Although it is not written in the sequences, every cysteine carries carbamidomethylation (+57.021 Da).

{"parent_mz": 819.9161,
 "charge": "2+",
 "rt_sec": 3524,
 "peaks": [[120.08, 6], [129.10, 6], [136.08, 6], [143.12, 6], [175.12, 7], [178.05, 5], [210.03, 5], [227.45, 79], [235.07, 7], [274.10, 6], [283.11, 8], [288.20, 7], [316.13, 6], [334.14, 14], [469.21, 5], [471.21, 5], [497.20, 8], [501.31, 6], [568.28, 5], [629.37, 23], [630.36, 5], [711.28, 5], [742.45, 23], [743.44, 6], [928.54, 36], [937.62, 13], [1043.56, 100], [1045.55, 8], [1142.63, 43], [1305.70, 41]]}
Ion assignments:
136.08 immonium Y
175.12 y1
235.07 internal SM[Oxidation]
288.20 y2
316.13 b3-H2O
334.14 b3
469.21 a4
497.20 b4
501.31 y4
629.37 y5
742.45 y6
928.54 y7
1043.56 y8
1142.63 y9
1305.70 y10
Leading candidate: VSM[Oxidation]YVDWIQNVLR 0.99
PTMs: oxidation on M3
Chemical formula: C74H115N19O21S
Error: -3.6 ppm
Bonds covered: 9 of 12
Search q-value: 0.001
Order taken from the database: V1-M3, N10-V11

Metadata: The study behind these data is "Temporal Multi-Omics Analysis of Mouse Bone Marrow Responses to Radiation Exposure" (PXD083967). The sample was sourced from Mus musculus. Conditions of this sample: strain: C57BL/6; material: bone marrow; method: proteomics LC-MS/MS, Orbitrap Exploris 240. Proteins were digested with trypsin.